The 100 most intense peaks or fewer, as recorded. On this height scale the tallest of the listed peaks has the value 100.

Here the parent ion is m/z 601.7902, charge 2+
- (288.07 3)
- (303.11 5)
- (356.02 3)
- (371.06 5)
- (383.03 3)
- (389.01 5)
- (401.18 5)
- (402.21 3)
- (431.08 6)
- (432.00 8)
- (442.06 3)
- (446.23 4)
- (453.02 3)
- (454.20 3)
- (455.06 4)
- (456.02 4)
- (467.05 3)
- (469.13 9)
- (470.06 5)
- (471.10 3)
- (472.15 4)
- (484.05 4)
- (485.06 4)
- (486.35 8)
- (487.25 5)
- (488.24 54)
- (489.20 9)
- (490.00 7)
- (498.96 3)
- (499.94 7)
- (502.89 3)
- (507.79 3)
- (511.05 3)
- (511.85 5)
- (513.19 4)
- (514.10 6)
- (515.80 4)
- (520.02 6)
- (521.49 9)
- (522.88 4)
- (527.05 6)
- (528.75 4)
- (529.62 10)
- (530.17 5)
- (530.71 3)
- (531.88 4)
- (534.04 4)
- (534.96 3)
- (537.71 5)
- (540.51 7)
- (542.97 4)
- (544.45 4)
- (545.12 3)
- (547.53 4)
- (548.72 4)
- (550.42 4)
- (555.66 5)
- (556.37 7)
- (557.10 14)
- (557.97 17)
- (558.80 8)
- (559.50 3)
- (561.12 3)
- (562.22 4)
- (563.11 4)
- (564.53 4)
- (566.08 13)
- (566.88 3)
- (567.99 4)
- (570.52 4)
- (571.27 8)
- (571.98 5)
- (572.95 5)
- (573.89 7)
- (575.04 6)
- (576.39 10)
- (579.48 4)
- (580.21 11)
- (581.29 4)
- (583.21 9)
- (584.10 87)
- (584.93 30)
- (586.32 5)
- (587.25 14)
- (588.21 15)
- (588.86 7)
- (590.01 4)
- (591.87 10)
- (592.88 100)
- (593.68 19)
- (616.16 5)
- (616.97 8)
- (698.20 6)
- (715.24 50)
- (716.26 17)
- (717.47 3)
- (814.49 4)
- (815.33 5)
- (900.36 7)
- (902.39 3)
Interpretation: GSDEVQVGQQR [99%]
Calculated mass: 1201.5687 Da
Mass error: -2.4 ppm
Explained intensity: 33%
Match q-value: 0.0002
Protein match: Complement C3 (C3, P01024)
Location: 1572-1582
Protein's organism: Homo sapiens
Residues the ladder does not order: G1-S2, D3-E4, V5-Q6, Q10-R11
Ion assignments: y2 (303.11), b4-18 (371.06), b4 (389.01), y3 (431.08), y4 (488.24), y4 13C (489.20), y9(2+) (529.62), y5 (587.25), a6 (588.21), parent-18(2+) (592.88), b6 (616.16), y6 or b7 (715.24), b9 (900.36)

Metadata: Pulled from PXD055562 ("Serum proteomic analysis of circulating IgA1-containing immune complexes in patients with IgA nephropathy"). The sample was prepared from Homo sapiens. The study asks which serum proteins travel with IgA1 in circulating immune complexes in IgA nephropathy. Serum IgA1 from patients and healthy controls was purified and separated by size exclusion chromatography into three molecular forms: immune complexes, polymeric IgA1 and monomeric IgA1. Each form was proteolytically digested and its proteome profiled by LC-MS. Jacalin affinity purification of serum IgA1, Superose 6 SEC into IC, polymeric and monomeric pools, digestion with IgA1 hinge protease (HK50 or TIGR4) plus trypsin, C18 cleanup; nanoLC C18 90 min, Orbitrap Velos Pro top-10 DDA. The proteins had been digested by trypsin. MS/MS acquired on LTQ Orbitrap Velos. The fragment scans are low resolution (about ±0.5 m/z).